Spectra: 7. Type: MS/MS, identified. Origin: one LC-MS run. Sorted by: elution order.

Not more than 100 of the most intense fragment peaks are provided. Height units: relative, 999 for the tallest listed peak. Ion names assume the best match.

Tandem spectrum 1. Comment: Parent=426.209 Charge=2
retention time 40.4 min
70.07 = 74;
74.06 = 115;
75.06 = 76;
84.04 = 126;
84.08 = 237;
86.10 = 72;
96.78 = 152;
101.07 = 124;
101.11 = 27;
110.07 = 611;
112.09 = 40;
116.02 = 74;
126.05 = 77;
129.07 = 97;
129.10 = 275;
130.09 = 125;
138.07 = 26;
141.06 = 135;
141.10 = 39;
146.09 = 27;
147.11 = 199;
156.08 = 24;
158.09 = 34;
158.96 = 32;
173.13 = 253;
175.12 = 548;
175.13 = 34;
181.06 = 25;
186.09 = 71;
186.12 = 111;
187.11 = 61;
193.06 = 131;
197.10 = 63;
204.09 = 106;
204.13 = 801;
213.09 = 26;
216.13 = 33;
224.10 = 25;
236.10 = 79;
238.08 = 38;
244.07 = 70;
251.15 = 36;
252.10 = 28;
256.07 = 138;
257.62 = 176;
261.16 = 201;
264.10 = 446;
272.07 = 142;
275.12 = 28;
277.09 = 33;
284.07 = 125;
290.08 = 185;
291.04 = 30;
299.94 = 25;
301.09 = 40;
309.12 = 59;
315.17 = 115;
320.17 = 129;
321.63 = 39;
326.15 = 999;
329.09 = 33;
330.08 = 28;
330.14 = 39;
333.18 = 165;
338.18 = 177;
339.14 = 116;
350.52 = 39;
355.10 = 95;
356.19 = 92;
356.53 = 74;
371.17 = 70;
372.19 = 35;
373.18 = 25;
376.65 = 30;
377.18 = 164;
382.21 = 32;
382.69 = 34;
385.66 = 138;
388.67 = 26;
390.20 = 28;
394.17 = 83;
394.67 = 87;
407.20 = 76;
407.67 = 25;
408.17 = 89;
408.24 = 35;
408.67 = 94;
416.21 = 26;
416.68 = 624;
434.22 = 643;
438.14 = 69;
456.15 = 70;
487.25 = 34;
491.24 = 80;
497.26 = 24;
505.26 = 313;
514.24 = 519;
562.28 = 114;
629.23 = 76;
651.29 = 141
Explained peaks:
mz,ion
326.15,y5²⁺
110.07,Imm-H
175.12,y1
514.24,y4
173.13,a2
338.18,b3
257.62,y4²⁺
377.18,y3
651.29,y5
320.17,b3-H2O
562.28,b5
86.10,Imm-L/I
112.09,Imm-R-NH3
330.14,b6-H2O²⁺
158.09,y1-NH3
382.69,y6²⁺
Proposed peptide: SLHHSDR, probability 0.95
Theoretical neutral mass: 850.4046 Da | Observed mass: 850.403 Da

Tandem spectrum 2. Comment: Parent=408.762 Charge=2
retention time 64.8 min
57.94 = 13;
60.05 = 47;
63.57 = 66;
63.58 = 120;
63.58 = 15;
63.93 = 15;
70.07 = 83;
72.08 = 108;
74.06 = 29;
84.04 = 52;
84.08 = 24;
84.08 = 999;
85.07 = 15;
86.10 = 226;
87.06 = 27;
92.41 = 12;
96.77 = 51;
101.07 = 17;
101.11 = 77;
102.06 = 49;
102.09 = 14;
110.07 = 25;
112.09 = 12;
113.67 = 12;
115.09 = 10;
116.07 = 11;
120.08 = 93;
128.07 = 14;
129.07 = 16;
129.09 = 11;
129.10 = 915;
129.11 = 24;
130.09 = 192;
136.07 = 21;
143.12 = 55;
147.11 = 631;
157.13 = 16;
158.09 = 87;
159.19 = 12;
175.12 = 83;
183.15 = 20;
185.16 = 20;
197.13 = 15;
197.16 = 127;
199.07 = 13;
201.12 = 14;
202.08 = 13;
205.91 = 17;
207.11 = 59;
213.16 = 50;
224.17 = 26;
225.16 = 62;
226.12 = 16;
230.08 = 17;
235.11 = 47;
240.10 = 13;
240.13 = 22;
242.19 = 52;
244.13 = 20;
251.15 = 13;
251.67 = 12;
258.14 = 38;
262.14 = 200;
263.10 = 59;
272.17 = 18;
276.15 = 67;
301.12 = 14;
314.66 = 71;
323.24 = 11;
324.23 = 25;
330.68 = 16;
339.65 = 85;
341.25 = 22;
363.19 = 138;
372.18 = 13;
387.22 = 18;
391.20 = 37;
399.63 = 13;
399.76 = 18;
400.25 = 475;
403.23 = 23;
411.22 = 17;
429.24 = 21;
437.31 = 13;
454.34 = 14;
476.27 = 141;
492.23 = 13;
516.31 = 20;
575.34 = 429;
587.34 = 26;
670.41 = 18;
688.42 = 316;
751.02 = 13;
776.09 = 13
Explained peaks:
mz,ion
84.08,Imm-K-NH3
129.10,y1-H2O
147.11,y1
400.25,p-NH3²⁺
575.34,y5
688.42,y6
86.10,Imm-L/I
130.09,y1-NH3
476.27,y4
363.19,y3
72.08,Imm-V
101.11,a1
276.15,y2
225.16,b2-NH3
84.04,Imm-E-H2O
242.19,b2
213.16,internal LV
102.06,Imm-E
60.05,Imm-S
258.14,y2-H2O
224.17,b2-H2O
324.23,b3-NH3
341.25,b3
185.16,internal LV-CO
399.76,p-H2O²⁺
670.41,b6
454.34,b4
201.12,internal LS
437.31,b4-NH3
323.24,b3-H2O
Proposed peptide: KLVLSEK, probability 0.99
Theoretical neutral mass: 815.5117 Da | Observed mass: 815.509 Da

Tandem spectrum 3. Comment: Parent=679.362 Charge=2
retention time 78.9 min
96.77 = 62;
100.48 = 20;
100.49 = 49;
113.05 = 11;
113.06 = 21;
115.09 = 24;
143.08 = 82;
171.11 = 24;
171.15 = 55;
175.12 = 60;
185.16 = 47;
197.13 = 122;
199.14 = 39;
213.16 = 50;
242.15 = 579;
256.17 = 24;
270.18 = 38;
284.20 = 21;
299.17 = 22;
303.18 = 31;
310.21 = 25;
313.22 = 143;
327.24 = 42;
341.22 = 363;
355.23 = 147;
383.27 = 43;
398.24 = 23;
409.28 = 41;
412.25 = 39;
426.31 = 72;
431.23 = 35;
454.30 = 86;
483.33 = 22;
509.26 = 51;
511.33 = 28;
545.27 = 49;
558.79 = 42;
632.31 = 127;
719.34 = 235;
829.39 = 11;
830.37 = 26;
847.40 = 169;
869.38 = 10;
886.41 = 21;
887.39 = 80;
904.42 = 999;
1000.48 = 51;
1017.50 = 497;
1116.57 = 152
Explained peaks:
mz,ion
904.42,y8
242.15,b3
1017.50,y9
341.22,b4
719.34,y6
847.40,y7
1116.57,y10
313.22,a4
632.31,y5
454.30,b5
143.08,b2
887.39,y8-NH3
426.31,a5
175.12,y1
171.15,internal VV-CO
1000.48,y9-NH3
509.26,y9²⁺
213.16,internal VL
545.27,y4
185.16,internal VL-CO
383.27,internal AVVL
558.79,y10²⁺
199.14,internal VV
270.18,internal AVV
431.23,y3
303.18,y2
511.33,b6
830.37,y7-NH3
171.11,internal AV
115.09,a2
398.24,internal VLGQ
483.33,a6
299.17,internal LGQ
886.41,y8-H2O
829.39,y7-H2O
Proposed peptide: AAVVLGQSSNQQR, probability 0.99
Theoretical neutral mass: 1356.7110 Da | Observed mass: 1356.709 Da

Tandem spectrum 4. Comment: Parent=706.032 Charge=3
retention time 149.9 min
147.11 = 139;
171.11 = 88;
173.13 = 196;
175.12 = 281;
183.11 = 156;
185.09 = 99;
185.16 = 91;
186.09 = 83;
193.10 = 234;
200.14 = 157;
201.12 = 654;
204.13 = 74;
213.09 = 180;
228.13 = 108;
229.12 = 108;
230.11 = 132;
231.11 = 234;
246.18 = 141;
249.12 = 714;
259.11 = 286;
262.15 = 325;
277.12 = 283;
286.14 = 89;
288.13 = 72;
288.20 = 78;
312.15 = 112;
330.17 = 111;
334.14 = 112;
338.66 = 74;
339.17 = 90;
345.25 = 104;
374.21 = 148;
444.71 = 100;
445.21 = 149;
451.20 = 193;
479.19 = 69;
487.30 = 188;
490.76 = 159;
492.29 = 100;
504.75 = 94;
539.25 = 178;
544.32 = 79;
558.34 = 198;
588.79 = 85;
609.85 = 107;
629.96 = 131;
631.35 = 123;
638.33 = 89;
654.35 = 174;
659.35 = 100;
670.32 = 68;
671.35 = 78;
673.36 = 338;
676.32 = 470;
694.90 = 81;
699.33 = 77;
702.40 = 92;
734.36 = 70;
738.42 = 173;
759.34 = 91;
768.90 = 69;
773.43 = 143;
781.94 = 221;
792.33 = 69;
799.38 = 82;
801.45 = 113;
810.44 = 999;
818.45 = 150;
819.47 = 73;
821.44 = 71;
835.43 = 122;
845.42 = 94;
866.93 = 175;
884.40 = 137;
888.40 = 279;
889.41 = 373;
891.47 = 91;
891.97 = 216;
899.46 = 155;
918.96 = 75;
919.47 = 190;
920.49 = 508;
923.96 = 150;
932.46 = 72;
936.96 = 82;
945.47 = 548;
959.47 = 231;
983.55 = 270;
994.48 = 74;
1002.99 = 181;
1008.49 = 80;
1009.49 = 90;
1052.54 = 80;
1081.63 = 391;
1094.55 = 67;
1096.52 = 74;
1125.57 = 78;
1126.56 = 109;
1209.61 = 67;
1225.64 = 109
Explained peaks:
mz,ion
810.44,y17²⁺
249.12,a2
920.49,y19²⁺
1081.63,y11
259.11,b2-H2O
277.12,b2
781.94,y16²⁺
891.97,y18²⁺
173.13,y3²⁺
738.42,y15²⁺
773.43,y16-NH3²⁺
246.18,y2
147.11,y1
334.14,b3
609.85,y12²⁺
345.25,y3
694.90,y14²⁺
479.19,b4-H2O
Proposed peptide: EFGYGSSGLHPAQQAAAVVVK, probability 0.99
Theoretical neutral mass: 2115.0749 Da | Observed mass: 2115.074 Da

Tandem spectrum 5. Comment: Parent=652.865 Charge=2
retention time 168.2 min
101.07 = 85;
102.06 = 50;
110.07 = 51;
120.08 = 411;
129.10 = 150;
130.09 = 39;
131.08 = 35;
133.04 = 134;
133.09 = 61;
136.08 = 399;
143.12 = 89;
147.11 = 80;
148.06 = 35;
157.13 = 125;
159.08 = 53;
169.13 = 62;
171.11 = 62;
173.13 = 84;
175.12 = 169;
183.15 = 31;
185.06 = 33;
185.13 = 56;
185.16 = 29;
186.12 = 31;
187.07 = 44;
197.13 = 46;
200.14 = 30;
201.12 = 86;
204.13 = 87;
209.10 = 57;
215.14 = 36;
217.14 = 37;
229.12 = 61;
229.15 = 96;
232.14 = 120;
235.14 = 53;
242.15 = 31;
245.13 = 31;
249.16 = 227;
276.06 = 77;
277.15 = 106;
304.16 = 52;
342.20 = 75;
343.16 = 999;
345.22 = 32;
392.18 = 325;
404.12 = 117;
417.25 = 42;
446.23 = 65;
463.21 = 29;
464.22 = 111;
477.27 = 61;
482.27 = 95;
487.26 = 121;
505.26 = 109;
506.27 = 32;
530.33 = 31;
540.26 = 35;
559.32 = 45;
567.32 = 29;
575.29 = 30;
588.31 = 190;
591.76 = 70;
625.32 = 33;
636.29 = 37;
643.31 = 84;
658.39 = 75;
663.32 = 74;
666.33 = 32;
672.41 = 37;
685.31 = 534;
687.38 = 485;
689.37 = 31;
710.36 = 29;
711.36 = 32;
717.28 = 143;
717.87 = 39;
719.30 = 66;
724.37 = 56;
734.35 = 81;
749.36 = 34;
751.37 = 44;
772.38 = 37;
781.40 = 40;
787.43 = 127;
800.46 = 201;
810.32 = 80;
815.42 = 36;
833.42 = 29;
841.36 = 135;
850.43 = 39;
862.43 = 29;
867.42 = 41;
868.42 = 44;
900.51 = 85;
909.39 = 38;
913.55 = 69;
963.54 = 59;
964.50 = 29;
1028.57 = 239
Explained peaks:
mz,ion
687.38,y6
136.08,Imm-Y
392.18,b3
1028.57,y9
249.16,a2
800.46,y7
588.31,y5
175.12,y1
487.26,y4
505.26,b4
277.15,b2
342.20,internal LDL
913.55,y8
477.27,a4
506.27,y9-NH3²⁺
Proposed peptide: YLDLIVTPQSR, probability 0.99
Theoretical neutral mass: 1303.7136 Da | Observed mass: 1303.715 Da

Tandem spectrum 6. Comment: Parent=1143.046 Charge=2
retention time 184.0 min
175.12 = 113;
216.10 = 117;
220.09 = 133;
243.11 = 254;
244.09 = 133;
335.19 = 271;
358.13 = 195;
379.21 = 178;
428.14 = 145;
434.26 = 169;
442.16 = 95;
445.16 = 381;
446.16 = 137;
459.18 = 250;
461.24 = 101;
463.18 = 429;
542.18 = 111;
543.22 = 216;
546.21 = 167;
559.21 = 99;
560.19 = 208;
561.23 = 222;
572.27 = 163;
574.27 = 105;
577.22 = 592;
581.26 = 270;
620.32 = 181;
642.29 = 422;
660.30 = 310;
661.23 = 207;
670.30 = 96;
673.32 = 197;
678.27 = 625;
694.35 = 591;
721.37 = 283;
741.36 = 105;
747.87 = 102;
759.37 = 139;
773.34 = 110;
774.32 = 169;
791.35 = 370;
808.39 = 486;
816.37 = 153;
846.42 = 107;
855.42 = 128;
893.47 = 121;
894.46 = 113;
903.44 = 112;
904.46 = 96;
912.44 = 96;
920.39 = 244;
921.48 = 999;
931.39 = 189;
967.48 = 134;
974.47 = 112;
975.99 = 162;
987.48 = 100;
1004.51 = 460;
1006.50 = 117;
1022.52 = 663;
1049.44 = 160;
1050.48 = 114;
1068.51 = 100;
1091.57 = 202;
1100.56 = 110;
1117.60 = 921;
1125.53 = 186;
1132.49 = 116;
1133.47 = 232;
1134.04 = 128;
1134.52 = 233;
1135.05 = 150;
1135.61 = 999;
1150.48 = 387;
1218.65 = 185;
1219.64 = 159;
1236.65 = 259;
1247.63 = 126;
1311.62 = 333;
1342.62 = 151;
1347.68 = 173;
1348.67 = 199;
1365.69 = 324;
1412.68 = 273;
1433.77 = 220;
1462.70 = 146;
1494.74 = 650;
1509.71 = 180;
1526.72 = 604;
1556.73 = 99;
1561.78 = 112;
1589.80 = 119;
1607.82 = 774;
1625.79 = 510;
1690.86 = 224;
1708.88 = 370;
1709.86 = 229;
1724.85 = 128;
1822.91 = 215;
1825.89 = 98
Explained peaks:
mz,ion
1526.72,y14
1625.79,y15
642.29,b6-H2O
1311.62,y12
660.30,b6
721.37,y7
1412.68,y13
335.19,y3
1134.52,p-NH3²⁺
561.23,b5
543.22,b5-H2O
1348.67,y13-CH4SO
620.32,y6
434.26,y4
759.37,b7
1724.85,y16
1134.04,p-H2O²⁺
1247.63,y12-CH4SO
1561.78,y15-CH4SO
974.47,b9
741.36,b7-H2O
1825.89,y17
904.46,y17-H2O²⁺
Proposed peptide: VAC[Carbamidomethyl]ETVVNTGLC[Carbamidomethyl]M[Oxidation]ITGEVTSK, probability 0.99
Theoretical neutral mass: 2284.0749 Da | Observed mass: 2284.077 Da

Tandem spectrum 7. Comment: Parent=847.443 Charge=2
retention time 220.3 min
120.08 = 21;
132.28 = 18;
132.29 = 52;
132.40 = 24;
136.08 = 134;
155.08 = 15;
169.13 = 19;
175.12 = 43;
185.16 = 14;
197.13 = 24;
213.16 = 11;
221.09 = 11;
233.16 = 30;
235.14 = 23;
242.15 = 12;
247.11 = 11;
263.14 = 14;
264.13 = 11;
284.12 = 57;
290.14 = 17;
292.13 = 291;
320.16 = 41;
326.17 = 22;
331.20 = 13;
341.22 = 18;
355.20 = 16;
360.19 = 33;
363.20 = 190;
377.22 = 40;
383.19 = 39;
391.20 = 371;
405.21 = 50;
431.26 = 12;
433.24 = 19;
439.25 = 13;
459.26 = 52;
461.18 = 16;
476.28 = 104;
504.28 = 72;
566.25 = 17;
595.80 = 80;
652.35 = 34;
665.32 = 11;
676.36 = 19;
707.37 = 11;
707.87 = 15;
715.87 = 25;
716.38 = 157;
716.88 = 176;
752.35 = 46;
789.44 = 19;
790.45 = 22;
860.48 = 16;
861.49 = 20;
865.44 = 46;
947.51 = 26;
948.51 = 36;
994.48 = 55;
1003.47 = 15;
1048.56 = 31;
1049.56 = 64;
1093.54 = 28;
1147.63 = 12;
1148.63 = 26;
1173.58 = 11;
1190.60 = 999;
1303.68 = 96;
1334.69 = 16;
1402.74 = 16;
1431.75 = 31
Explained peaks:
mz,ion
1190.60,y10
391.20,b4
292.13,b3
363.20,a4
136.08,Imm-Y
476.28,a5
1303.68,y11
595.80,y10²⁺
504.28,b5
994.48,y8
865.44,y7
752.35,y6
175.12,y1
320.16,internal GYV
652.35,y11²⁺
1093.54,y9
197.13,internal PV
235.14,internal YV-CO
326.17,internal PVE
120.08,Imm-F
169.13,internal PV-CO
433.24,internal GYVI
566.25,y4
290.14,y2
1402.74,y12
263.14,internal YV
185.16,internal VI-CO
439.25,internal IPVE
213.16,internal VI
1173.58,y10-NH3
665.32,y5
221.09,internal GY
264.13,a3
Proposed peptide: AGYVIPVEISVFEDR, probability 0.99
Theoretical neutral mass: 1692.8723 Da | Observed mass: 1692.871 Da
Apparently also in the isolation window: FLPGEVTSAIETSLAR (2+, m/z 845.95): y6 676.36, y7 789.44, y8 860.48, y9 947.51, y10 1048.56, y11 1147.63

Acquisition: Sample conditions: organism: Synechococcus; treatment: cyanophage infection. Proteins were subjected to digestion with trypsin. MS/MS on Q Exactive, fragmentation by HCD.